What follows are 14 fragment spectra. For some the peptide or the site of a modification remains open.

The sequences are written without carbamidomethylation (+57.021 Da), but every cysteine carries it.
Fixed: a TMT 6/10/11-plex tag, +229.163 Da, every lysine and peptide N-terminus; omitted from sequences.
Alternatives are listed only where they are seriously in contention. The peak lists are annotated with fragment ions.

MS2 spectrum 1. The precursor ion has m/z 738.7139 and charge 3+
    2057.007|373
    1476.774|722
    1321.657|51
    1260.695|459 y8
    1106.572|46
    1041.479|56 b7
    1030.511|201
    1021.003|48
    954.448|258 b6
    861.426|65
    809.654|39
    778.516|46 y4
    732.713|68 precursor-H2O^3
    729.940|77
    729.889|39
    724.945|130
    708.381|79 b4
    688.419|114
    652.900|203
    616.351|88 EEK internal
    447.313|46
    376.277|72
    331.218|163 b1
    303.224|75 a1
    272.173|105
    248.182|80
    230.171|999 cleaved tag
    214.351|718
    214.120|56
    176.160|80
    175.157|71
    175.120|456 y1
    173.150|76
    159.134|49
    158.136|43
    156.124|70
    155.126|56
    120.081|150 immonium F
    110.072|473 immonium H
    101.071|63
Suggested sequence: TFTEMDSHEEKVFR (prob. 0.90)
Chemical formula: C92[13C]8H154N22[15N]2O30S
Calculated mass: 2213.1192 Da
Mass error: +0.3 ppm

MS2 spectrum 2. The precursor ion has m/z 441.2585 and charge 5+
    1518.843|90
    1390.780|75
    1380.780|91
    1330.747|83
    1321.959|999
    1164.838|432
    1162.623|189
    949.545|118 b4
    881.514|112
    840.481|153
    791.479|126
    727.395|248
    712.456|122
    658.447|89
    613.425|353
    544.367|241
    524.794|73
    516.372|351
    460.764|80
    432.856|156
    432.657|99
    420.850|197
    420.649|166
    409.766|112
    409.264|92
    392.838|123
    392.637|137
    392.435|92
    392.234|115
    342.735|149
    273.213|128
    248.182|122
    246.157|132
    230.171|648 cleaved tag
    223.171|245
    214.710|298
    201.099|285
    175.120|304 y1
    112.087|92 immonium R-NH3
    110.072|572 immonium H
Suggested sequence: QSM(+15.99)KEKEHQVVR (prob. 0.60); alternatively anything else (prob. 0.40)

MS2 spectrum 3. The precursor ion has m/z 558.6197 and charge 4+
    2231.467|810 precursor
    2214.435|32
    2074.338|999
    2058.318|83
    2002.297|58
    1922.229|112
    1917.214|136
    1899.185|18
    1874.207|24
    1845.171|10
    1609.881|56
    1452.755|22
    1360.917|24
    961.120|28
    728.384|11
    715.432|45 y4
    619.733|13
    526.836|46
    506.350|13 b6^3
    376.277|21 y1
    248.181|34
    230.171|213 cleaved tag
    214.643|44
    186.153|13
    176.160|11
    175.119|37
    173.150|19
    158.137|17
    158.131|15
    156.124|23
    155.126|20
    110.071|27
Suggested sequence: SKGKAKPQNK (prob. 0.60); alternatively anything else (prob. 0.40)

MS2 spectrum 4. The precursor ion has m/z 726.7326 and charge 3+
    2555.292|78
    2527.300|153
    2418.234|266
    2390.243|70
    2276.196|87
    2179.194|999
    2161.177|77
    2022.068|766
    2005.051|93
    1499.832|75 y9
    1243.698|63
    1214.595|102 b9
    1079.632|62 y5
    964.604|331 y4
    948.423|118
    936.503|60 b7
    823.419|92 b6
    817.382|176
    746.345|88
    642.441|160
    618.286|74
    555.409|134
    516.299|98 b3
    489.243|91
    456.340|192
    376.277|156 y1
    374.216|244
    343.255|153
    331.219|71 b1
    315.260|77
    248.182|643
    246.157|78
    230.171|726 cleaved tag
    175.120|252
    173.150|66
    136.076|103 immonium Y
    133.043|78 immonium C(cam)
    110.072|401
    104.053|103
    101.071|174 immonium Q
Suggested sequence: TGQYSGIYDCAKK (prob. 0.90)
Chemical formula: C88[13C]12H159N20[15N]3O28S
Calculated mass: 2177.1759 Da
Mass error: +0.0 ppm

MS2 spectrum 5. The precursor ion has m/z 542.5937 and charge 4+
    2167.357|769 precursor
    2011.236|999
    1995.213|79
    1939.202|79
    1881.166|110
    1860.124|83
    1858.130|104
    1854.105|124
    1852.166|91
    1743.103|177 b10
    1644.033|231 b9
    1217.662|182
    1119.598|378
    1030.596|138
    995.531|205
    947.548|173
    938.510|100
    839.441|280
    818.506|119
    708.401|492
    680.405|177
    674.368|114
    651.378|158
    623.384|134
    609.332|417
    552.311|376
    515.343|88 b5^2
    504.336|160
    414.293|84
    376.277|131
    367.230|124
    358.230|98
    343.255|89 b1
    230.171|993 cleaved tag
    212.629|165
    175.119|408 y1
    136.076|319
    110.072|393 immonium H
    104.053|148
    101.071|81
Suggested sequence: LLKESGAKEVHIR (prob. 0.90)
Chemical formula: C89[13C]12H174N23[15N]3O25
Calculated mass: 2166.3457 Da
Mass error: -0.0 ppm

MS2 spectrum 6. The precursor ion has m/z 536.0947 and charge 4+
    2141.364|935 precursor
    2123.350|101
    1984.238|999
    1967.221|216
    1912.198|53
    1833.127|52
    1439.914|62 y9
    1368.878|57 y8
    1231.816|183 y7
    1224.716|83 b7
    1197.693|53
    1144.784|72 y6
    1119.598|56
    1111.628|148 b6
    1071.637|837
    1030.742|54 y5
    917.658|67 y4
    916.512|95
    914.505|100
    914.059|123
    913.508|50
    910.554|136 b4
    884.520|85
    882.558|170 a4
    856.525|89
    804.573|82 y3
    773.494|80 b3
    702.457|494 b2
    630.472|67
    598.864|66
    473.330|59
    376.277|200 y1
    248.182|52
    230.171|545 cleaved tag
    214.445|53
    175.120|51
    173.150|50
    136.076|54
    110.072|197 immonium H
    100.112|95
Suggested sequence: KDAHSNLLAKK (prob. 0.99)
Chemical formula: C85[13C]16H173N21[15N]4O24
Calculated mass: 2140.3503 Da
Mass error: -0.3 ppm

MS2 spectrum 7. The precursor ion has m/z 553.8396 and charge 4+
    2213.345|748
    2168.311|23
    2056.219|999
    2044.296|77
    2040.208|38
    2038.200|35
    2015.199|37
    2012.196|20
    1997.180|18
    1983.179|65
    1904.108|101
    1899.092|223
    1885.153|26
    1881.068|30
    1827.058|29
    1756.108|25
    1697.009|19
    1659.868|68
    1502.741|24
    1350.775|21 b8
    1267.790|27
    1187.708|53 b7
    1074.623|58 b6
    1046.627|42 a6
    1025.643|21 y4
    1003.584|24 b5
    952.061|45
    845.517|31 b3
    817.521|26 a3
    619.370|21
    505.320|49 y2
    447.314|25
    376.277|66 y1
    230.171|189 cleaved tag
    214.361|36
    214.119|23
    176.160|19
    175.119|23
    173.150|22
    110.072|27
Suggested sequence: EKETGALYKEK (prob. 0.90)
Chemical formula: C89[13C]16H174N18[15N]4O28
Calculated mass: 2211.3286 Da
Mass error: +0.3 ppm

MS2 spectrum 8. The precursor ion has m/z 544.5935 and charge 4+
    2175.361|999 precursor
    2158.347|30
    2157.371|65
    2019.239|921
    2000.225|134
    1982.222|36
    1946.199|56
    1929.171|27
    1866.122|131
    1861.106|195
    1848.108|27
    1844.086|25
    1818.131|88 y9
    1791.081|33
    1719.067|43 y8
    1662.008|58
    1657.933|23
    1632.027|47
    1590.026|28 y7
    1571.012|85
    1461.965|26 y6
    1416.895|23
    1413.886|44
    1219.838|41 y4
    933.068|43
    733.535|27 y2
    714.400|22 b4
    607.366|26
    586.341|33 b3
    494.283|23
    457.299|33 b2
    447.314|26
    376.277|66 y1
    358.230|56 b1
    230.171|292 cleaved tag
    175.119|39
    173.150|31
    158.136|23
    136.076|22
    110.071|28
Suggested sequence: QVEQLEKEKK (prob. 0.90)
Chemical formula: C86[13C]16H175N19[15N]4O27
Calculated mass: 2174.3446 Da
Mass error: +0.1 ppm

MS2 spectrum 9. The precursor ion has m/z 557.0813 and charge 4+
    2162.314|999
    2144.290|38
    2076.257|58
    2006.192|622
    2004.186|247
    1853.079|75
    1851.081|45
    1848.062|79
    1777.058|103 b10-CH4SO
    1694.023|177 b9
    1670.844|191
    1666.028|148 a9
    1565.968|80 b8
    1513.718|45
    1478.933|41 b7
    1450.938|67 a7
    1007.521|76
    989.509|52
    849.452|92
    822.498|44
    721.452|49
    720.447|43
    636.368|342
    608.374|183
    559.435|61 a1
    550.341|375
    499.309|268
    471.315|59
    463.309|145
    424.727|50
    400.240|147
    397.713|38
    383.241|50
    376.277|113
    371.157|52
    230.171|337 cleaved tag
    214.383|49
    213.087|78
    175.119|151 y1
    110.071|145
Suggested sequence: KQYSKGVSQM(+15.99)PLR (prob. 0.90)
Chemical formula: C90[13C]12H172N23[15N]3O26S
Calculated mass: 2224.2970 Da
Mass error: -0.4 ppm

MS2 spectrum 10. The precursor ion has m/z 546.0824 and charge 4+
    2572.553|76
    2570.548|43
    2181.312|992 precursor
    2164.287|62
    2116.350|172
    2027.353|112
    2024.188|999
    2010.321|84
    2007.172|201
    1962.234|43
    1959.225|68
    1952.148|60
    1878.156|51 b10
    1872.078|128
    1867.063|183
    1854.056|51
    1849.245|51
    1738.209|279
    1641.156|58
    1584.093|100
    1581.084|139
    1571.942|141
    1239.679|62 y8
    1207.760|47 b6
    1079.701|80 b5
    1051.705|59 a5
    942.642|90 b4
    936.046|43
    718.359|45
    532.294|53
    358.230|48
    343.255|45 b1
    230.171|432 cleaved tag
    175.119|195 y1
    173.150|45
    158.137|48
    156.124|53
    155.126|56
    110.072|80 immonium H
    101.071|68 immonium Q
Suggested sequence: LLKEHQAKQNER (prob. 0.99)
Chemical formula: C87[13C]12H168N25[15N]3O26
Calculated mass: 2180.2998 Da
Mass error: +0.3 ppm

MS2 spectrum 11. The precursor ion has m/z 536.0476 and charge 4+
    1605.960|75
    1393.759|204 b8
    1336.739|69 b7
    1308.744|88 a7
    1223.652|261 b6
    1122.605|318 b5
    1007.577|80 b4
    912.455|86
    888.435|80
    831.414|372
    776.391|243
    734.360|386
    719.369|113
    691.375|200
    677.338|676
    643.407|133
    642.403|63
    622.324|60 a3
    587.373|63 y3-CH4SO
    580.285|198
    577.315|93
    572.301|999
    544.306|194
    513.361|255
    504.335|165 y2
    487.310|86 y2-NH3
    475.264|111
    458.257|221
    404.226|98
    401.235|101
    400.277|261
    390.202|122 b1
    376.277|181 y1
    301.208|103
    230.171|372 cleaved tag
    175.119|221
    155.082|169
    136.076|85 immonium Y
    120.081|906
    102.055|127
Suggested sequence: CPYKDTLGPM(+15.99)QK (prob. 0.99)
Chemical formula: C86[13C]12H160N19[15N]3O26S2
Calculated mass: 2140.1629 Da
Mass error: -0.8 ppm

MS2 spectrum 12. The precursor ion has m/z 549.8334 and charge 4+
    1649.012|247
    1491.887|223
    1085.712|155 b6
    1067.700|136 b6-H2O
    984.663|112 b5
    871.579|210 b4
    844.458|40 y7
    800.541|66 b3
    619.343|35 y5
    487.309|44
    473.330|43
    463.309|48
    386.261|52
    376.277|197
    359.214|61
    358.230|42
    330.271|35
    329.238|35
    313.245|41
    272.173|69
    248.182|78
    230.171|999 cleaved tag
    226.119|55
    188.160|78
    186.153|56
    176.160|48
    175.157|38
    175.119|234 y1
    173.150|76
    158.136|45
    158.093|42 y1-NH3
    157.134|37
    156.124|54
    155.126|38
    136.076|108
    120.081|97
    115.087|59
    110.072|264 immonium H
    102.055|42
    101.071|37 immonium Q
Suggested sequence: NKVAITVPAPQLGHHR (prob. 0.90)
Chemical formula: C93[13C]8H168N28[15N]2O24
Calculated mass: 2195.3057 Da
Mass error: -0.5 ppm

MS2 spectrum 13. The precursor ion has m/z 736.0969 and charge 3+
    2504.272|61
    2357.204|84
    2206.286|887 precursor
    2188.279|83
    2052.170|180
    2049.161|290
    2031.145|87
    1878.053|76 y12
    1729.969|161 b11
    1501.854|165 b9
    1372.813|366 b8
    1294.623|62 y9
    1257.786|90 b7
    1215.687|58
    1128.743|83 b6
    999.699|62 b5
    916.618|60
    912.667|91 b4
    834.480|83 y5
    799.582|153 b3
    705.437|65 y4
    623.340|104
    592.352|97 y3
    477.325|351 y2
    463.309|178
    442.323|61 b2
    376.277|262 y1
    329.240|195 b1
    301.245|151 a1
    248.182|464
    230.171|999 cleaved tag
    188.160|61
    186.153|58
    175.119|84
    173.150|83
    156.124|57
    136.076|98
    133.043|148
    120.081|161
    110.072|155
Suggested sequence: VLKISEEDELDTK (prob. 0.99)
Chemical formula: C89[13C]12H171N18[15N]3O32
Calculated mass: 2205.2713 Da
Mass error: -1.1 ppm

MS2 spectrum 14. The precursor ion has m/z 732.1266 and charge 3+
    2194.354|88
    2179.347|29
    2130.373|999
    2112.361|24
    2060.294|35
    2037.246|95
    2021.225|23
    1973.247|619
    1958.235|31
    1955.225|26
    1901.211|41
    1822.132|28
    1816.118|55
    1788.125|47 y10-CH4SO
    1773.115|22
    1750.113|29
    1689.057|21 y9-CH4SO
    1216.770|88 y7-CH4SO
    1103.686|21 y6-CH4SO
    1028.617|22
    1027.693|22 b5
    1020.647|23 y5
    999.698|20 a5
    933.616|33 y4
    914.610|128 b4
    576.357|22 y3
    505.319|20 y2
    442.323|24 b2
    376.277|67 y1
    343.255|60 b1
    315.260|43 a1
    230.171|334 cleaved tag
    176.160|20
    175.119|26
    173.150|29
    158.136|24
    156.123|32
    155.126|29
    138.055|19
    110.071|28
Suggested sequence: IVKDLM(+15.99)SKAEK (prob. 0.90)
Chemical formula: C87[13C]16H180N18[15N]4O26S
Calculated mass: 2193.3578 Da
Mass error: +0.1 ppm

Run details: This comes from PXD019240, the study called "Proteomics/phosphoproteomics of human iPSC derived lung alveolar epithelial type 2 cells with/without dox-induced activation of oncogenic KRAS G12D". The sample under study is from Homo sapiens. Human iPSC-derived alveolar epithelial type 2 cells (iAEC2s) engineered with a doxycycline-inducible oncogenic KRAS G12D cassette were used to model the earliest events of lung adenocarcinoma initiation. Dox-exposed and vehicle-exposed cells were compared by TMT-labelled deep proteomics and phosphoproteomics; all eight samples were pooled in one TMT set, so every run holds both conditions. The peptides come from proteins digested with trypsin. Run on Q Exactive HF-X. Fragment peaks have been charge-reduced to 1+ wherever their charge could be determined.